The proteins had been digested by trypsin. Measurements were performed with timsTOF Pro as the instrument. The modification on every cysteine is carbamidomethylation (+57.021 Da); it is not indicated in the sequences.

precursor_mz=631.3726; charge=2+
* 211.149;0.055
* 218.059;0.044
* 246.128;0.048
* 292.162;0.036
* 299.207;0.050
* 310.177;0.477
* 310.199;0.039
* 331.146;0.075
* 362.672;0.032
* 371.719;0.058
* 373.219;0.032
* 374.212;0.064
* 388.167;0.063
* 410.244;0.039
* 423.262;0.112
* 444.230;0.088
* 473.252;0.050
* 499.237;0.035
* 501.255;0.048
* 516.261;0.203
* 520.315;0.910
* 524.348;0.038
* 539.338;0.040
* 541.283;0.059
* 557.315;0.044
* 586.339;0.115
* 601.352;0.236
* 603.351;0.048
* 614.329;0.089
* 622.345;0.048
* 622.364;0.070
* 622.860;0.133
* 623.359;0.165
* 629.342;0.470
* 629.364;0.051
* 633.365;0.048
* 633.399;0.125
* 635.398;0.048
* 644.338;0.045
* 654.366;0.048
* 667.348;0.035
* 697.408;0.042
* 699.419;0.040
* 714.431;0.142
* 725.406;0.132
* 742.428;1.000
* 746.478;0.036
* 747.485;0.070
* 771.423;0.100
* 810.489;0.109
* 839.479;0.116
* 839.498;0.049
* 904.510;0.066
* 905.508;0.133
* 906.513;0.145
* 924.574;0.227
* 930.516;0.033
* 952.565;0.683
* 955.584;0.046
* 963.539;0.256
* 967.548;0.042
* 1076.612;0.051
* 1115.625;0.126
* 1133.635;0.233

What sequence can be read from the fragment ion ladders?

The neutral mass calculated from the precursor m/z 631.3726 and charge 2+ is 1260.731 Da.

y ladder (C-terminus first), start = water + proton (19.018):
y2 310.177: +291.159 = possibly K + Y (order not shown)
y3 423.262: +113.085 = L/I
y4 520.315: +97.053 = P
y5 633.399: +113.084 = L/I
y6 746.478: +113.079 = L/I
y7 906.513: +160.035 = C(+57.02)
y8 963.539: +57.026 = G
y9 1076.612: +113.073 = L/I
y10 1133.635: +57.023 = G
From the last y ion to the intact peptide (MH+): 128.10 = K

b ions, from the N-terminus, starting at a proton (1.007):
b ion 299.207: +298.200 = an open gap
b ion 516.261: +217.054 = possibly C(+57.02) + G (order not shown)
b ion 629.342: +113.081 = L/I
b ion 742.428: +113.086 = L/I
b ion 839.479: +97.051 = P
b ion 952.565: +113.086 = L/I
b ion 1115.625: +163.060 = Y
Interval from the last b ion to the full peptide (MH+ less H2O): 128.10 = K

The assignment is KGIGCILPIYK, and calculation gives its mass as 1260.726 Da. Caveat: nothing in these steps tells L from I.

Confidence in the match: 99%
Ion assignments:
  742.428 b7+
  520.315 y4+
  952.565 b9+
  310.177 y2+
  629.342 b6+
  963.539 y8+
  601.352 a6+
  1133.635 y10+
  924.574 a9+
  516.261 b5+
  623.359 precursor-NH3++ M+1
  906.513 y7+
  714.431 a7+
  622.860 precursor-NH3++
  725.406 b7-NH3+
  1115.625 b10+
  633.399 y5+
  839.479 b8+
  423.262 y3+
  444.230 internal IGCI
  331.146 internal IGC
  622.364 precursor-H2O++
  388.167 internal GIGC
  371.719 b7++
  1076.612 y9+
  299.207 b3+
  218.059 internal GC
  746.478 y6+
  499.237 b5-NH3+